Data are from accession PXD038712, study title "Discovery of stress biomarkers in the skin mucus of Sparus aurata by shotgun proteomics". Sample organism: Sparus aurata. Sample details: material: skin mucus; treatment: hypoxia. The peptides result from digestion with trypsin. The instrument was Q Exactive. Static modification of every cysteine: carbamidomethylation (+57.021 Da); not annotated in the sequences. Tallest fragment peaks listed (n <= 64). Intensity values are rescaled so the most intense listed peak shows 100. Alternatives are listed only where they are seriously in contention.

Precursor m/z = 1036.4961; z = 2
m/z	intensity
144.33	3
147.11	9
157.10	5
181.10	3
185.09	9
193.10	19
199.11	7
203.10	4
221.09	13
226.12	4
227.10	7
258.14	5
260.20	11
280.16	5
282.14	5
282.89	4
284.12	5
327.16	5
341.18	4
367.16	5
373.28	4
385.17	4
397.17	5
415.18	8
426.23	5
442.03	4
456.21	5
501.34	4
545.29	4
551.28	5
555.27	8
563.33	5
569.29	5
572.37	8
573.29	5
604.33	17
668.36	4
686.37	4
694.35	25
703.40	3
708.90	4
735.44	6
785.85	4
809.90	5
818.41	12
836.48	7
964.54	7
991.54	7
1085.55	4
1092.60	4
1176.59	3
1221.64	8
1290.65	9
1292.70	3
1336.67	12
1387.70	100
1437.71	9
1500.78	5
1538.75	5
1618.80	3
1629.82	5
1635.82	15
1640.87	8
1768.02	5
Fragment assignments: 147.11: y1+, 260.20: y2+, 373.28: y3+, 501.34: y4+, 572.37: y5+, 735.44: y6+, 836.48: y7+, 964.54: y8+, 1092.60: y9+, 1221.64: y10+, 1336.67: y11+, 1437.71: y12+, 1635.82: y14+, 818.41: y14++, 221.09: b2+, 1618.80: y14-NH3+, 809.90: y14-NH3++, 193.10: a2+, 415.18: int(TDPT)
Candidate sequences:
- GYTDPTTDEQQTYAQLLK (0.99)
Molecular formula: C90H138N22O34
Matched intensity: 32%
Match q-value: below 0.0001
Protein match: Plectin (pleca, A0A671YRC3)
Position in protein: 4045-4062
Order not shown by the fragments: G1-Y2, T3-D4, P5-T6
Likely also present: TGVSVEIPPSDSSSETVILR, 2+, precursor 1037.04. Ions: 258.14: b3+, 573.29: b6+, 686.37: b7+, 991.54: y9+, 1290.65: y12+, 1387.70: y13+, 1500.78: y14+, 1629.82: y15+